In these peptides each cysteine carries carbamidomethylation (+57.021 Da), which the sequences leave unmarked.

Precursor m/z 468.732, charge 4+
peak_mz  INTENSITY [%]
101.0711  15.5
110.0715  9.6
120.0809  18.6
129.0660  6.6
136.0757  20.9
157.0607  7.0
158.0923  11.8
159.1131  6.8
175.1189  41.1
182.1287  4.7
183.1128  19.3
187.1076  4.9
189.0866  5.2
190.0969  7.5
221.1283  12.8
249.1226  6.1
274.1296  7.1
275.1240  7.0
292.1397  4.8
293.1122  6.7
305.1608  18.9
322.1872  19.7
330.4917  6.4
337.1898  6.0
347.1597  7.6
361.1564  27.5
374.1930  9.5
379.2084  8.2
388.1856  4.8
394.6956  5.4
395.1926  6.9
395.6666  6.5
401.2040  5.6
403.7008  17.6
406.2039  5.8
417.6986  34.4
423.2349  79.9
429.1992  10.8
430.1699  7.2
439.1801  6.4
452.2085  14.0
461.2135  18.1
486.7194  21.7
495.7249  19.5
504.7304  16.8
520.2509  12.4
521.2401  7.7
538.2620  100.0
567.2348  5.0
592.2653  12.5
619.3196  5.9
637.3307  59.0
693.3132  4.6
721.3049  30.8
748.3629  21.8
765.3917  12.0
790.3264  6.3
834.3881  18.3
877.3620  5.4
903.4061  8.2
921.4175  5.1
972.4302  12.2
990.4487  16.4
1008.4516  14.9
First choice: GPHHYELSSVQVDTFR (secure)
Formula: C83H122N24O26; Matched intensity: 82%; Bond coverage: 13 of 15
Marked peaks: 101.0711 is imm. Q | 110.0715 is imm. H | 120.0809 is imm. F | 136.0757 is imm. Y | 158.0923 is y1-NH3 | 159.1131 is SV-CO internal | 175.1189 is y1 | 187.1076 is SV internal | 221.1283 is TF-CO internal | 249.1226 is TF internal | 274.1296 is b3-H2O | 275.1240 is HH internal | 292.1397 is b3 | 293.1122 is YE internal | 305.1608 is y2-NH3 | 322.1872 is y2 | 361.1564 is b6++ | 374.1930 is y6-H2O++ | 401.2040 is a4 | 406.2039 is y3-NH3 | 417.6986 is b7++ | 423.2349 is y3 | 429.1992 is b4 | 430.1699 is HYE internal | 452.2085 is b8-H2O++ | 461.2135 is b8++ | 495.7249 is b9-H2O++ | 504.7304 is b9++ | 520.2509 is y4-H2O | 521.2401 is y4-NH3 | 538.2620 is y4 | 567.2348 is HHYE internal | 592.2653 is b5 | 619.3196 is y5-H2O | 637.3307 is y5 | 693.3132 is a6 | 721.3049 is b6 | 748.3629 is y6-NH3 | 765.3917 is y6 | 834.3881 is b7 | 903.4061 is b8-H2O | 921.4175 is b8 | 990.4487 is b9-H2O | 1008.4516 is b9

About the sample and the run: Sample conditions: run type: standard. For these spectra the fragmentation method was HCD. Sample: chemically synthesised peptides.